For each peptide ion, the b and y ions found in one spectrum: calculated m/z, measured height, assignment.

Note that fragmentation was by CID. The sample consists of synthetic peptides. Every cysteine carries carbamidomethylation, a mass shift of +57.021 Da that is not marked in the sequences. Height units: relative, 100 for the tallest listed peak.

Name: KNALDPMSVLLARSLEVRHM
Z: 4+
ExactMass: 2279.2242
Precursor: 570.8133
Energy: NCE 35
mz: [181.434, 214.137, 222.113, 224.448, 243.145, 262.143, 271.647, 271.650, 287.117, 291.153, 314.182, 320.177, 336.168, 343.187, 385.697, 404.561, 427.266, 429.213, 436.226, 442.255, 470.603, 475.278, 478.747, 499.613, 504.289, 514.277, 535.289, 537.308, 542.287, 542.293, 547.969, 549.795, 580.320, 580.322, 591.831, 606.338, 613.345, 618.662, 627.350, 639.346, 656.357, 662.880, 665.379, 671.329, 680.036, 705.400, 711.065, 712.414, 718.050, 748.916, 755.930, 770.387, 784.413, 805.458, 821.450, 857.419, 869.976, 869.980, 871.445, 919.514, 927.490, 956.487, 984.032, 997.564, 1019.550, 1027.547, 1069.571, 1182.655, 1324.752]
intensity: [1, 1, 1, 1, 1, 1, 6, 6, 1, 1, 1, 4, 1, 1, 1, 3, 4, 6, 1, 24, 6, 14, 8, 2, 25, 7, 8, 1, 29, 29, 3, 30, 13, 13, 4, 68, 1, 2, 2, 13, 5, 69, 1, 7, 3, 6, 14, 40, 20, 3, 100, 14, 1, 3, 6, 10, 20, 20, 7, 1, 12, 15, 9, 1, 1, 1, 2, 1, 1]
label: ["y4(3+)", "b4(2+)", "y3(2+)", "y5(3+)", "b2", "y6(3+)", "y4(2+)", "b5(2+)", "y2", "y7(3+)", "b3", "b6(2+)", "y5(2+)", "y8(3+)", "b7(2+)", "y10(3+)", "b4", "b8(2+)", "y7(2+)", "y11(3+)", "b13(3+)", "y12(3+)", "b9(2+)", "b14(3+)", "y13(3+)", "y8(2+)", "b10(2+)", "b15(3+)", "y4", "b5", "y14(3+)", "y9(2+)", "y15(3+)", "b16(3+)", "b11(2+)", "y10(2+)", "b17(3+)", "y16(3+)", "b12(2+)", "b6", "y17(3+)", "y11(2+)", "b18(3+)", "y5", "y18(3+)", "b13(2+)", "b19(3+)", "y12(2+)", "y19(3+)", "b14(2+)", "y13(2+)", "b7", "y6", "b15(2+)", "y14(2+)", "b8", "y15(2+)", "b16(2+)", "y7", "b17(2+)", "y16(2+)", "b9", "y17(2+)", "b18(2+)", "y18(2+)", "y8", "b10", "b11", "y11"]

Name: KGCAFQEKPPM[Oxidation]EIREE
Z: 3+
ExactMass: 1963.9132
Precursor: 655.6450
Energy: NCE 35
mz: [186.124, 209.099, 277.103, 282.634, 346.154, 411.184, 411.687, 417.191, 433.204, 460.213, 508.740, 523.758, 546.288, 564.260, 572.787, 637.308, 675.331, 692.318, 701.338, 710.323, 766.865, 774.872, 810.390, 821.361, 822.366, 890.406, 919.419, 949.456, 1016.472, 1144.567, 1273.609]
intensity: [1, 1, 1, 1, 1, 1, 1, 4, 2, 7, 100, 11, 14, 8, 8, 7, 6, 10, 3, 7, 1, 11, 9, 23, 9, 6, 65, 53, 30, 1, 1]
label: ["b2", "b4(2+)", "y2", "b5(2+)", "b3", "b7(2+)", "y6(2+)", "b4", "y3", "y7(2+)", "y8(2+)", "b9(2+)", "y4", "b5", "y9(2+)", "y10(2+)", "y5", "b6", "y11(2+)", "b12(2+)", "b13(2+)", "y12(2+)", "y13(2+)", "b7", "y6", "y14(2+)", "y7", "b8", "y8", "y9", "y10"]

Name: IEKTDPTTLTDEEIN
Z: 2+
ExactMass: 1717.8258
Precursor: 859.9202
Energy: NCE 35
mz: [243.134, 246.145, 371.229, 375.187, 393.206, 472.277, 500.271, 504.230, 550.795, 587.304, 608.309, 619.257, 672.830, 684.356, 720.305, 737.351, 738.857, 785.404, 793.893, 803.378, 833.389, 886.452, 934.436, 999.536, 1035.484, 1100.583, 1132.537, 1215.610, 1247.564, 1344.653, 1348.611, 1473.696, 1476.706, 1586.780, 1605.749]
intensity: [1, 2, 3, 3, 1, 5, 1, 3, 1, 57, 2, 4, 9, 4, 32, 40, 8, 44, 100, 5, 30, 32, 10, 82, 2, 31, 60, 20, 5, 15, 4, 30, 6, 6, 1]
label: ["b2", "y2", "b3", "y3", "b7(2+)", "b4", "b9(2+)", "y4", "b10(2+)", "b5", "b11(2+)", "y5", "b12(2+)", "b6", "y6", "b13(2+)", "y13(2+)", "b7", "b14(2+)", "y14(2+)", "y7", "b8", "y8", "b9", "y9", "b10", "y10", "b11", "y11", "b12", "y12", "b13", "y13", "b14", "y14"]

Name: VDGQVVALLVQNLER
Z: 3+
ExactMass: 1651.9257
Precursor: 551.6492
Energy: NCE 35
mz: [175.119, 209.126, 215.103, 266.148, 272.124, 304.162, 330.177, 379.711, 400.183, 417.246, 436.253, 492.795, 499.251, 528.314, 531.289, 577.848, 598.320, 627.382, 659.347, 669.357, 691.412, 719.922, 758.416, 782.441, 871.500, 895.525, 984.584, 994.593, 1122.652, 1236.695, 1253.758]
intensity: [21, 2, 4, 7, 8, 26, 22, 17, 12, 27, 41, 20, 21, 46, 100, 17, 33, 10, 99, 20, 6, 10, 62, 51, 10, 67, 2, 13, 2, 1, 1]
label: ["y1", "y3(2+)", "b2", "y4(2+)", "b3", "y2", "y5(2+)", "y6(2+)", "b4", "y3", "y7(2+)", "y8(2+)", "b5", "y9(2+)", "y4", "y10(2+)", "b6", "y11(2+)", "y5", "b7", "y12(2+)", "y13(2+)", "y6", "b8", "y7", "b9", "y8", "b10", "b11", "b12", "y11"]

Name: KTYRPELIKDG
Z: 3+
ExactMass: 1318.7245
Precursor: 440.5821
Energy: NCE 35
mz: [160.084, 191.066, 197.110, 216.626, 230.150, 273.168, 275.161, 319.161, 323.687, 337.690, 386.216, 388.208, 393.213, 432.245, 464.267, 501.293, 545.798, 549.314, 565.340, 596.322, 622.854, 646.367, 674.372, 771.425, 775.410, 888.494, 927.526, 1001.578, 1090.589]
intensity: [1, 5, 1, 1, 1, 1, 1, 5, 1, 1, 2, 1, 1, 2, 2, 4, 31, 1, 4, 100, 3, 1, 1, 2, 1, 1, 1, 3, 1]
label: ["y3(2+)", "y2", "b3(2+)", "y4(2+)", "b2", "y5(2+)", "b4(2+)", "y3", "b5(2+)", "y6(2+)", "y7(2+)", "b6(2+)", "b3", "y4", "y8(2+)", "b8(2+)", "y9(2+)", "b4", "b9(2+)", "y10(2+)", "b10(2+)", "b5", "y6", "y7", "b6", "b7", "y8", "b8", "y9"]

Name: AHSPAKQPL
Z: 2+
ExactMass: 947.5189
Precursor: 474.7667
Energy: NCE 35
mz: [209.103, 229.155, 243.158, 296.135, 327.203, 357.213, 360.693, 370.719, 393.188, 409.219, 439.248, 464.225, 485.308, 556.345, 592.320, 653.398, 720.379, 740.430]
intensity: [84, 72, 1, 56, 1, 7, 1, 1, 1, 14, 8, 3, 2, 2, 15, 99, 47, 100]
label: ["b2", "y2", "y4(2+)", "b3", "y6(2+)", "y3", "b7(2+)", "y7(2+)", "b4", "b8(2+)", "y8(2+)", "b5", "y4", "y5", "b6", "y6", "b7", "y7"]

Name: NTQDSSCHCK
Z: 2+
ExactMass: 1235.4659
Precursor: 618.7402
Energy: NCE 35
mz: [216.098, 307.143, 344.156, 346.136, 444.202, 447.166, 459.183, 511.195, 545.688, 546.215, 561.719, 604.233, 633.247, 691.265, 778.297, 793.278, 893.324, 930.337, 1021.383, 1090.368, 1122.430]
intensity: [12, 33, 7, 8, 19, 7, 25, 72, 14, 10, 90, 34, 3, 33, 94, 3, 100, 37, 49, 19, 1]
label: ["b2", "y2", "b3", "y5(2+)", "y3", "y7(2+)", "b4", "y8(2+)", "b9(2+)", "b5", "y9(2+)", "y4", "b6", "y5", "y6", "b7", "y7", "b8", "y8", "b9", "y9"]

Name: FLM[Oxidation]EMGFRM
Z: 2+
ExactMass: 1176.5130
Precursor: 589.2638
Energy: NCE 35
mz: [261.160, 306.159, 321.149, 408.195, 453.228, 459.188, 510.249, 514.738, 515.730, 537.238, 641.290, 668.278, 725.300, 770.332, 872.368, 917.368, 1028.469, 1030.452]
intensity: [23, 26, 1, 37, 22, 76, 98, 100, 25, 27, 40, 33, 10, 78, 13, 83, 8, 4]
label: ["b2", "y2", "y5(2+)", "b3", "y3", "y7(2+)", "y4", "b8(2+)", "y8(2+)", "b4", "y5", "b5", "b6", "y6", "b7", "y7", "b8", "y8"]

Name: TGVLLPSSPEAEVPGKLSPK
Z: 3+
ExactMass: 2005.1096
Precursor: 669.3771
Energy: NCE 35
mz: [244.166, 258.145, 315.203, 331.198, 363.729, 371.229, 413.263, 444.282, 484.313, 572.377, 581.366, 626.351, 629.398, 713.383, 726.451, 755.430, 761.909, 818.451, 825.519, 838.467, 874.993, 881.983, 924.527, 930.509, 953.038, 954.562, 981.525, 1025.599, 1052.562, 1154.642, 1181.605, 1251.694, 1280.673]
intensity: [1, 4, 1, 1, 1, 6, 1, 1, 18, 1, 1, 1, 1, 1, 1, 1, 100, 22, 1, 1, 29, 1, 1, 1, 1, 1, 1, 1, 1, 1, 1, 1, 1]
label: ["y2", "b3", "y6(2+)", "y3", "y7(2+)", "b4", "y8(2+)", "y4", "b5", "y5", "b6", "y12(2+)", "y6", "y14(2+)", "y7", "b8", "y15(2+)", "y16(2+)", "y8", "b17(2+)", "y17(2+)", "b18(2+)", "y18(2+)", "b19(2+)", "y19(2+)", "y9", "b10", "y10", "b11", "y11", "b12", "y12", "b13"]

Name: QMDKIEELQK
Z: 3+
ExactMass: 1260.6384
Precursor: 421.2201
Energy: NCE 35
mz: [138.089, 147.113, 194.631, 252.118, 259.153, 260.106, 275.171, 308.660, 323.674, 373.181, 375.133, 380.216, 388.255, 444.263, 501.777, 503.228, 517.298, 558.274, 567.297, 616.312, 646.341, 745.355, 759.425, 987.482]
intensity: [1, 10, 5, 1, 7, 4, 6, 1, 6, 4, 1, 39, 28, 24, 100, 11, 86, 19, 18, 1, 31, 1, 2, 1]
label: ["y2(2+)", "y1", "y3(2+)", "b4(2+)", "y4(2+)", "b2", "y2", "b5(2+)", "y5(2+)", "b6(2+)", "b3", "y6(2+)", "y3", "y7(2+)", "y8(2+)", "b4", "y4", "b9(2+)", "y9(2+)", "b5", "y5", "b6", "y6", "b8"]

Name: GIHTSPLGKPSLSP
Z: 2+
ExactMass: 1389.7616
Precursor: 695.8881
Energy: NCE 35
mz: [203.103, 308.172, 316.187, 343.198, 382.208, 403.219, 409.219, 446.256, 448.266, 494.782, 496.251, 500.271, 538.298, 542.306, 593.304, 594.840, 610.835, 628.366, 638.356, 667.377, 685.388, 706.388, 763.410, 798.472, 891.505, 895.525, 982.557, 988.557, 1075.589, 1083.604, 1188.674, 1220.663, 1275.706]
intensity: [1, 5, 1, 1, 1, 1, 6, 1, 1, 1, 16, 9, 1, 1, 2, 13, 18, 3, 100, 2, 5, 8, 4, 2, 14, 41, 13, 1, 2, 11, 12, 1, 5]
label: ["y2", "b3", "y3", "y7(2+)", "b8(2+)", "y4", "b4", "b9(2+)", "y9(2+)", "b10(2+)", "b5", "y5", "b11(2+)", "y11(2+)", "b6", "b12(2+)", "y12(2+)", "y6", "b13(2+)", "y13(2+)", "y7", "b7", "b8", "y8", "b9", "y9", "y10", "b10", "b11", "y11", "b12", "y12", "b13"]